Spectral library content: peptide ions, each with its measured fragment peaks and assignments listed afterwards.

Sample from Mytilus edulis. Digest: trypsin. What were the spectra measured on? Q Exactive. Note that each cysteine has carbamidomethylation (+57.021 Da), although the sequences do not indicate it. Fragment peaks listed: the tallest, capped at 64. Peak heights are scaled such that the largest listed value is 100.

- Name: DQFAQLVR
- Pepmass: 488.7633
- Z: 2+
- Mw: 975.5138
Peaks
70.029;2 / 70.065;11 / 72.081;8 [immonium V]
84.045;13 [immonium Q-NH3] / 84.081;7 / 86.096;25 [immonium L/I]
88.039;33 [a1] / 98.023;6 / 101.071;10 [immonium Q]
110.071;5 / 115.050;8 / 120.080;32 [immonium F]
129.065;11 / 129.102;8 / 130.086;2
133.060;88 / 136.075;4 / 147.112;6
158.092;2 [y1-NH3] / 173.128;2 / 175.118;28 [y1]
181.059;6 / 184.070;4 / 185.164;4 [int(LV-CO)]
191.117;4 [int(FA-CO)] / 198.085;2 / 199.070;2
200.102;8 [int(AQ)] / 204.133;2 / 209.055;9
210.038;6 / 213.159;2 [int(LV)] / 216.097;7 [a2]
219.111;2 [int(FA)] / 226.081;13 [b2-H2O] / 227.065;27 [b2-NH3]
231.112;3 / 244.092;60 [b2] / 257.160;6 [y2-NH3]
260.195;7 / 269.092;8 / 274.186;13 [y2]
286.116;2 / 297.086;2 / 313.184;6 [int(AQL)]
328.126;7 / 346.138;5 / 347.170;10 [int(QFA)]
356.122;2 / 370.243;4 [y3-NH3] / 374.134;4 [b3-NH3]
387.269;19 [y3] / 391.160;8 [b3] / 422.243;2
460.254;4 [int(FAQL)] / 471.239;4 / 498.303;11 [y4-NH3]
515.328;32 [y4] / 569.334;7 [y5-NH3] / 586.365;75 [y5]
716.401;5 [y6-NH3] / 733.432;100 [y6] / 844.464;7 [y7-NH3]
845.456;1
How sure: 99%

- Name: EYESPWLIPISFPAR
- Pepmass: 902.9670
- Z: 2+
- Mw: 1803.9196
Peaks
129.102;5 / 136.075;9 [immonium Y] / 159.091;5 [immonium W]
175.119;3 [y1] / 186.122;2 / 187.107;2
187.143;2 / 189.086;3 [int(ES-CO)] / 197.128;3
199.106;3 / 199.180;3 [int(LI-CO)] / 201.085;2
201.123;3 [int(IS)] / 203.102;2 / 207.111;2
213.086;2 / 213.158;2 / 215.137;3
216.097;2 / 217.081;4 [int(ES)] / 218.791;2
227.101;3 / 227.175;2 [int(LI)] / 229.119;2
233.127;2 / 247.107;8 / 247.565;2
256.145;3 [int(PW-CO)] / 261.124;2 / 265.116;13 [a2]
284.139;19 [int(PW)] / 293.111;4 [b2] / 294.179;2
326.180;4 [y3-NH3] / 328.195;2 / 336.122;2
343.208;4 [y3] / 397.221;11 [int(PWL)] / 398.209;2
449.207;5 / 509.189;3 [b4] / 524.281;2
570.226;3 / 577.315;3 [y5] / 662.942;2
673.021;2 / 689.335;3 / 691.378;3
769.443;4 [y7-H2O] / 770.417;3 [y7-NH3] / 787.444;100 [y7]
790.378;3 / 793.315;3 / 900.535;26 [y8]
1013.615;18 [y9] / 1021.494;3 / 1062.560;4
1108.542;5 / 1199.690;13 [y10] / 1200.661;3
1262.650;4 / 1296.742;33 [y11] / 1383.762;5 [y12]
1742.796;3
How sure: 99%

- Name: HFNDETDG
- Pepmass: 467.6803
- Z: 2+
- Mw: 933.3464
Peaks
70.065;15 / 72.081;11 / 74.060;70 [immonium T]
76.040;16 [y1] / 84.045;45 [immonium E-H2O] / 84.081;32
86.097;14 / 88.039;77 [immonium D] / 101.071;6
102.055;62 [immonium E] / 110.023;13 / 110.071;93 [immonium H]
120.011;15 / 120.081;11 [immonium F] / 127.050;8
129.102;48 / 130.049;6 / 130.086;15
131.045;8 / 136.075;7 / 138.066;6
144.065;14 / 146.027;9 / 147.112;15
156.029;30 / 167.081;7 / 171.076;8
173.055;30 [y2-H2O] / 173.128;12 / 175.118;9
189.086;16 [int(TD-CO)] / 191.066;61 [y2] / 195.076;7
199.071;12 [int(TD-H2O)] / 201.123;7 / 212.118;6
213.086;7 / 217.081;27 [int(TD)] / 257.139;40 [a2]
262.117;6 [int(FN)] / 267.608;19 / 274.103;6 [y3-H2O]
275.123;7 / 284.149;6 / 285.134;65 [b2]
306.074;8 / 332.129;7 / 346.126;6 [int(DET)]
377.147;9 [int(FND)] / 381.166;31 [b3-H2O] / 399.178;16 [b3]
416.298;14 / 496.194;10 [b4-H2O] / 497.177;8 [b4-NH3]
514.203;100 [b4] / 531.324;8 / 582.334;8
615.250;13 [a5] / 625.233;6 [b5-H2O] / 643.244;38 [b5]
660.291;13 / 726.280;18 [b6-H2O] / 745.421;6
799.427;7
How sure: 99%

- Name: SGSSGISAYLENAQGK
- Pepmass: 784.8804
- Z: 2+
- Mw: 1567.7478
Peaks
110.071;16 / 120.080;42 / 129.102;54 [y1-H2O]
130.085;15 [y1-NH3] / 136.075;77 [immonium Y] / 145.060;12 [b2]
147.113;27 [y1] / 155.081;8 / 157.059;9
159.091;10 / 171.111;11 [int(GI)] / 175.118;17
185.127;7 / 186.123;9 [y2-H2O] / 199.108;10
200.138;10 / 201.123;13 [int(IS)] / 204.133;16 [y2]
212.101;11 / 214.081;16 [b3-H2O] / 216.096;16 [int(EN-CO)]
226.117;7 / 227.101;8 / 228.133;13
234.142;7 / 244.093;9 [int(EN)] / 245.129;7
249.159;8 / 258.142;9 [int(SGI)] / 283.105;8
283.142;35 / 288.132;7 / 298.137;7
311.138;9 / 315.166;11 [y3-NH3] / 329.181;8 [int(GISA)]
332.193;16 [y3] / 340.123;15 / 358.133;30 [b5-H2O]
376.145;11 [b5] / 403.229;11 [y4] / 414.199;9
461.236;11 [a6] / 464.249;30 / 471.218;11 [b6-H2O]
489.228;7 [b6] / 493.321;8 / 517.267;16 [y5]
548.266;10 / 574.241;9 / 614.962;8
646.307;44 [y6] / 749.344;16 / 759.388;36 [y7]
860.401;11 / 875.470;10 / 922.461;53 [y8]
941.554;15 / 993.499;17 [y9] / 1063.507;12 [y10-NH3]
1071.595;12 / 1080.526;100 [y10] / 1190.581;10
1610.782;10
How sure: 99%

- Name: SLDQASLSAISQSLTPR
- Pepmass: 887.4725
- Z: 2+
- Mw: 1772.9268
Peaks
129.102;15 / 136.075;10 / 157.097;8
173.128;17 [a2] / 175.119;12 [y1] / 183.148;6
197.128;4 / 199.107;5 [int(TP)] / 201.123;13 [b2]
212.102;4 / 214.154;4 / 227.102;9
233.128;23 / 244.092;17 [int(DQ)] / 255.146;5 [y2-NH3]
261.123;7 / 271.139;16 / 272.171;19 [y2]
315.128;7 [int(DQA)] / 316.149;6 [b3] / 341.180;4
358.138;7 / 367.122;4 / 368.190;8
373.220;10 [y3] / 375.164;4 / 384.150;5
387.270;12 / 389.181;8 / 441.196;5
452.211;4 / 470.223;4 / 486.233;5
497.231;5 [b5-H2O] / 515.246;8 [b5] / 573.335;10 [y5]
584.263;7 [b6-H2O] / 621.805;14 / 622.307;16
688.367;5 / 697.348;4 [b7-H2O] / 701.396;8 [y6]
788.424;38 [y7] / 802.418;22 / 901.511;28 [y8]
917.445;14 / 972.549;27 [y9] / 1016.517;15
1059.576;72 [y10] / 1145.553;9 / 1172.662;28 [y11]
1224.596;5 / 1225.588;6 / 1241.680;5 [y12-H2O]
1242.608;100 / 1259.690;52 [y12] / 1330.731;29 [y13]
1405.670;8 / 1406.670;9 / 1458.786;5 [y14]
1502.723;14 / 1503.734;21 / 1504.717;8
1573.810;4 [y15]
How sure: 99%

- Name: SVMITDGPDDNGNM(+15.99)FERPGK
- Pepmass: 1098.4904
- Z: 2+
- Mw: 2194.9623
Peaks
157.727;7 / 159.112;17 [a2] / 182.977;8
187.107;60 [b2] / 204.087;7 / 217.136;18
218.102;8 / 301.186;20 [y3] / 318.147;100 [b3]
346.179;9 [int(MIT)] / 457.288;22 [y4] / 461.205;11 [int(MITD)]
573.247;11 / 712.160;13 / 733.401;13 [y6]
743.332;17 [y14-CH4SO²⁺] / 743.844;15 / 746.826;16 [y13²⁺]
775.336;16 [y14²⁺] / 987.492;18 [y9-CH4SO] / 1051.504;14 [y9]
1066.485;22 [p-CH4SO²⁺] / 1101.540;21 [y10-CH4SO] / 1165.533;21 [y10]
1216.567;15 [y11-CH4SO] / 1257.659;14 / 1280.557;40 [y11]
1288.949;13 / 1428.653;19 [y13-CH4SO] / 1485.692;87
1492.653;23 [y13] / 1549.702;67 / 1550.662;42
1567.723;15 / 1600.695;22 [y15-CH4SO] / 1664.676;21 [y15]
1701.742;71 [y16-CH4SO] / 1765.748;60 [y16] / 2221.428;16
How sure: 99%